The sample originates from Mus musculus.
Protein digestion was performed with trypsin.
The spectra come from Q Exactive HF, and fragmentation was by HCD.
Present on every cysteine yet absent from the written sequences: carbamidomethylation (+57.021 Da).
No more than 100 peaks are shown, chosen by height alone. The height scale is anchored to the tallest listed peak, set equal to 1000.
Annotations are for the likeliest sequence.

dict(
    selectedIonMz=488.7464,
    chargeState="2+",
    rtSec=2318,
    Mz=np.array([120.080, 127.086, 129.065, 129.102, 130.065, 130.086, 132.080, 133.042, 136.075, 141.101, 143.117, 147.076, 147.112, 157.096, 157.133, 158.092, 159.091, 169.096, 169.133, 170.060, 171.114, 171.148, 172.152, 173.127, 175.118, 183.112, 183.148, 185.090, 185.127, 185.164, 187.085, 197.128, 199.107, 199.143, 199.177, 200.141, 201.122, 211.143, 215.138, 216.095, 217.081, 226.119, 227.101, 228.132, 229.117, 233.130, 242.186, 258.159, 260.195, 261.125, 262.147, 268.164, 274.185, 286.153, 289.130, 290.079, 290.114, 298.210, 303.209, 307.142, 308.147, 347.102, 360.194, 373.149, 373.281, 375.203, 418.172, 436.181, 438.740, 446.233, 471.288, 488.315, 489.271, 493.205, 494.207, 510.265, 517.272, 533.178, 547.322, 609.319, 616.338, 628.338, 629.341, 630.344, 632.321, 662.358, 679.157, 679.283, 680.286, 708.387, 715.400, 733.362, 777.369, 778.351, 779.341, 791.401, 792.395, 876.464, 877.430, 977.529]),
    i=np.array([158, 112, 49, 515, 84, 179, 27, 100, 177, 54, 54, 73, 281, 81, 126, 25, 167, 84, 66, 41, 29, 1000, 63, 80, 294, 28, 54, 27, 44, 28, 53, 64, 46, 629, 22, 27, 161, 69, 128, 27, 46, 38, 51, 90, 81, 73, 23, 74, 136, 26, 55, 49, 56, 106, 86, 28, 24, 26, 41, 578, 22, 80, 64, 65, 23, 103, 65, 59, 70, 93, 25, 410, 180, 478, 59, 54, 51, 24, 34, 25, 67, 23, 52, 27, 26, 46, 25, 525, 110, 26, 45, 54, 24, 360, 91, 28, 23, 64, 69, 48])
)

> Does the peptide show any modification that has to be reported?
No, none to report.

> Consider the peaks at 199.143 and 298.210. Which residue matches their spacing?
Gap 99.067: valine (V), residue mass 99.068.

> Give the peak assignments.
147.112 y1 +K, 307.142 y2 +C, 436.181 y3 +E, 493.205 y4 +G, 679.283 y5 +W, 778.351 y6 +V, 199.143 b2 +VV, 298.210 b3 +V, 129.102 y1-H2O, 130.086 y1-NH3, 289.130 y2-H2O, 290.114 y2-NH3, 418.172 y3-H2O, 171.148 a2, 258.159 int(VW-CO), 286.153 int(VW), 290.079 int(EC), 347.102 int(GEC), 373.149 int(WGE), 533.178 int(WGEC), 133.042 imm(C(cam)), 159.091 imm(W), 172.152 a2 isotope, 308.147 y2 isotope, 494.207 y4 isotope, 680.286 y5 isotope

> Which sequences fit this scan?
VVVWGECK (near certain, 99%)

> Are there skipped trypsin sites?
No missed cleavages.

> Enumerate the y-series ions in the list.
y1, y2, y3, y4, y5 and y6.

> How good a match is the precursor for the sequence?
The m/z calculates to 488.7497, so the error is -6.7 ppm.